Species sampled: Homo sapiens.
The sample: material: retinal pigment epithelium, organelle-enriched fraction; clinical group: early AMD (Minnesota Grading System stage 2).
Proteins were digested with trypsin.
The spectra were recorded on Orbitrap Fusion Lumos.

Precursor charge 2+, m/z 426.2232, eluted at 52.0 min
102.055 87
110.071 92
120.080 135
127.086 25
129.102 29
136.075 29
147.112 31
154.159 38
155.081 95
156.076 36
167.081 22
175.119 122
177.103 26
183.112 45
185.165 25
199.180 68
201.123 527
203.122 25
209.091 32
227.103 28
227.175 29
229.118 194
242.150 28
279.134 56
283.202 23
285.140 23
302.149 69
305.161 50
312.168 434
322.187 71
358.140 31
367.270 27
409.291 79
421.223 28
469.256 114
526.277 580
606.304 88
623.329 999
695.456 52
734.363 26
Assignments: y5+ at 623.33; y4+ at 526.28; a2+ at 201.12; y5++ at 312.17; b2+ at 229.12; F immonium at 120.08; y1+ at 175.12; y5-NH3+ at 606.30; a1+ at 102.06
Sequence: EVPFFGR (60%); else EVPFGFR (10%); else other (30%)
The order of two neighbouring residues is in doubt.
Precursor neutral mass: 850.432 Da